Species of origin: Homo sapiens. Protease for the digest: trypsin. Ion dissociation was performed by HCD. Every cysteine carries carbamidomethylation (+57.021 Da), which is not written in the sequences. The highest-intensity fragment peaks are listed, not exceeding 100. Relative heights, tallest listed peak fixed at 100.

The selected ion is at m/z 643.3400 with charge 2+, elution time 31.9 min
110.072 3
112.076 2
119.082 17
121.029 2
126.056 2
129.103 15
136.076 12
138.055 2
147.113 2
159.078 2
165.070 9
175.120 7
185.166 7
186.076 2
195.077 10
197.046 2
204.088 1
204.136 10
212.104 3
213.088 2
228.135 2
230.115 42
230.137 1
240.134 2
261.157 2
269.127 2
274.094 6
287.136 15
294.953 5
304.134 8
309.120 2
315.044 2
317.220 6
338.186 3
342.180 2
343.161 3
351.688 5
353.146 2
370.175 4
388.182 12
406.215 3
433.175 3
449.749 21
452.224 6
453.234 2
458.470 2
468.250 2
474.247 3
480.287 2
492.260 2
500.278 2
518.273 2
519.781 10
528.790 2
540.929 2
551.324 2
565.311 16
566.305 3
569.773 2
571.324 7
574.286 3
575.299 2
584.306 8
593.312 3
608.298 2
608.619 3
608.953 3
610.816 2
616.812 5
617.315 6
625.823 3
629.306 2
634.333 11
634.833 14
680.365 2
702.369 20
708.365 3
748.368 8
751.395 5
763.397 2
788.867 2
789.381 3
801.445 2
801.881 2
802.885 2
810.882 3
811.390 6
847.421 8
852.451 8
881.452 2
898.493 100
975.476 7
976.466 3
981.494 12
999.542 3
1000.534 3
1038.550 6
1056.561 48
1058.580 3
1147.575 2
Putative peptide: TQGTPVHLNYR, 0.99
PTMs: none | Formula: C56H88N18O17 | Calculated monoisotopic mass: 1284.6575 Da | Precursor mass error: +6.2 ppm | Intensity explained: 59% | Source protein: Endoplasmic reticulum mannosyl-oligosaccharide 1,2-alpha-mannosidase (MAN1B1, Q9UKM7) | Species: Homo sapiens | Neutral mass: 1284.665 Da | Order taken from the database: T1-Q2
Annotation: {"immonium H": 110.07, "immonium Y": 136.08, "internal GT": 159.08, "y(1)": 175.12, "b(2)-H2O": 212.10, "b(2)-NH3": 213.09, "internal LN": 228.14, "b(2)": 230.12, "b(3)-H2O": 269.13, "b(3)": 287.14, "y(2)": 338.19, "y(5) 2+": 351.69, "b(4)-H2O": 370.18, "b(4)": 388.18, "y(7) 2+": 449.75, "y(3)": 452.22, "y(8) 2+": 500.28, "y(9)-H2O 2+": 519.78, "y(9) 2+": 528.79, "y(4)": 565.31, "b(6)-H2O": 566.31, "b(6)": 584.31, "precursor-H2O 2+": 634.33, "precursor-NH3 2+": 634.83, "y(5)": 702.37, "y(6)": 801.45, "y(7)-NH3": 881.45, "y(7)": 898.49, "y(8)": 999.54, "y(9)-H2O": 1038.55, "y(9)": 1056.56}